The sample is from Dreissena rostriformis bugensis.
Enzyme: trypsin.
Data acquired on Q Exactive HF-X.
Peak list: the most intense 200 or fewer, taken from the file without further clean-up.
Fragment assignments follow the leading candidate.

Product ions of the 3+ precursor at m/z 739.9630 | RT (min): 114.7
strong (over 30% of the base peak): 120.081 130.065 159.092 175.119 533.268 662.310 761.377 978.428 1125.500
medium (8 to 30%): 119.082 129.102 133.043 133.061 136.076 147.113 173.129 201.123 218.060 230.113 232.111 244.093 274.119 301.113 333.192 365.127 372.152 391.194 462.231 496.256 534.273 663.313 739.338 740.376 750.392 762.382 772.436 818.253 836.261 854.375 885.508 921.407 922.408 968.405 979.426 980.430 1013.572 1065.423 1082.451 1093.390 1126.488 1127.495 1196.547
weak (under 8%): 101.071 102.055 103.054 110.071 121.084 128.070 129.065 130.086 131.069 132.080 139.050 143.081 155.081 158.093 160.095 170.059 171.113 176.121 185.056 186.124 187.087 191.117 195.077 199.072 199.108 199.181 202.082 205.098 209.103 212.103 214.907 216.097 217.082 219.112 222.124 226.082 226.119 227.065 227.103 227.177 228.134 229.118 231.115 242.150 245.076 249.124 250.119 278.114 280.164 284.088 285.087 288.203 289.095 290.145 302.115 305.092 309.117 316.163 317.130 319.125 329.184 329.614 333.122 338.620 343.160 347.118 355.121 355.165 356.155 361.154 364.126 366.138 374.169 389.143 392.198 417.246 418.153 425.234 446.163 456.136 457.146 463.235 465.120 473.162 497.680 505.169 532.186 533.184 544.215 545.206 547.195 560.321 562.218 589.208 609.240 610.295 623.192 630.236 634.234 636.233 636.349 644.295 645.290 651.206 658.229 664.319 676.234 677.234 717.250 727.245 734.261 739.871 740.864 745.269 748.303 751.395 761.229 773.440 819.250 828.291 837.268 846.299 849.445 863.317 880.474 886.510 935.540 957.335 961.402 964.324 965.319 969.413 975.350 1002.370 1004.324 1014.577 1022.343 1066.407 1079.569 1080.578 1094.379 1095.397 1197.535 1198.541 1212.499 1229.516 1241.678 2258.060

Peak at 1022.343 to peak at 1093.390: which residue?
A residue mass of 71.037, that of alanine (A), matches the observed gap of 71.047.

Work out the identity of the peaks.
175.119: y_1 +R
290.145: y_2 +D
391.194: y_3 +T
462.231: y_4 +A
533.268: y_5 +A
662.310: y_6 +E
761.377: y_7 +V
921.407: y_8 +C(+57.02)
978.428: y_9 +G
1125.500: y_10 +F
1196.547: y_11 +A
244.093: b_2 +DQ
301.113: b_3 +G
372.152: b_4 +A
532.186: b_5 +C(+57.02)
589.208: b_6 +G
676.234: b_7 +S
836.261: b_8 +C(+57.02)
1022.343: b_9 +W
1093.390: b_10 +A
158.093: y_1-NH3
374.169: y_3-NH3
644.295: y_6-H2O
645.290: y_6-NH3
961.402: y_9-NH3
226.082: b_2-H2O
227.065: b_2-NH3
284.088: b_3-NH3
355.121: b_4-NH3
658.229: b_7-H2O
818.253: b_8-H2O
1004.324: b_9-H2O
216.097: a_2
129.065: internal GA
143.081: internal AA
191.117: internal AF-CO
199.072: internal TD-H2O
201.123: internal VE-CO
205.098: internal FG
217.082: internal TD
218.060: internal C(+57.02)G
219.112: internal AF
229.118: internal VE
289.095: internal GAC(+57.02)
305.092: internal C(+57.02)GS
317.130: internal GC(+57.02)V
319.125: internal C(+57.02)W-CO
347.118: internal C(+57.02)W
365.127: internal FGC(+57.02)
418.153: internal C(+57.02)WA
465.120: internal C(+57.02)GSC(+57.02)
101.071: immonium Q
102.055: immonium E
120.081: immonium F
133.043: immonium C(cam)
159.092: immonium W
121.084: immonium F M+1
160.095: immonium W M+1
176.121: y_1 M+1
302.115: b_3 M+1
392.198: y_3 M+1
463.235: y_4 M+1
533.184: b_5 M+1
534.273: y_5 M+1
663.313: y_6 M+1
664.319: y_6 M+2
677.234: b_7 M+1
762.382: y_7 M+1
819.250: b_8-H2O M+1
837.268: b_8 M+1
922.408: y_8 M+1
979.426: y_9 M+1
980.430: y_9 M+2

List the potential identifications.
1. DQGAC(+57.02)GSC(+57.02)WAFGC(+57.02)VEAATDR: firm